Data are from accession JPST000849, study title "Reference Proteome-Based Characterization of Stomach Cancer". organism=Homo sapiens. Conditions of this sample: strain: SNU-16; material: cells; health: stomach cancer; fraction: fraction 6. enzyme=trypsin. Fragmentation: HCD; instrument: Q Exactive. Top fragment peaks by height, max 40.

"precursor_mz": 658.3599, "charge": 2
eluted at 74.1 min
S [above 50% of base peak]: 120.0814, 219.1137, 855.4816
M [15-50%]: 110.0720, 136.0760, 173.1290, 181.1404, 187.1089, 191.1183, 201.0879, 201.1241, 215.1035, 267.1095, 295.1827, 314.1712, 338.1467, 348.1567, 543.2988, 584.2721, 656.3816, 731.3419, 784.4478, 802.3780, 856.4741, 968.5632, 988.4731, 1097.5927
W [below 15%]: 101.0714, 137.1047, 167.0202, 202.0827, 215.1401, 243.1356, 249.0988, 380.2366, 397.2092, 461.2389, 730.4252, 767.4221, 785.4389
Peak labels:
  181.1404 y1 +R(+6)
  380.2366 y3 +AQ
  543.2988 y4 +Y
  656.3816 y5 +I
  784.4478 y6 +Q
  855.4816 y7 +A
  968.5632 y8 +L
  1097.5927 y9 +E
  219.1137 b2 +FA
  348.1567 b3 +E
  461.2389 b4 +L
  767.4221 y6-NH3
  191.1183 a2
  201.0879 int(AE)
  215.1401 int(EL-CO)
  243.1356 int(EL)
  314.1712 int(AEL)
  101.0714 Q immonium
  120.0814 F immonium
  136.0760 Y immonium
Top candidate: FAELAQIYAQR(+6)
Conf.: 0.99
Molecular formula: C54[13C]6H92N16O17 | Precursor error: +1.9 ppm | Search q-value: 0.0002 | Source protein: Omega-amidase NIT2 (NIT2, Q9NQR4) | Location: 158-168 | Observed mass: 1314.705 Da | Residues whose order the peaks leave open: F1-A2, A9-Q10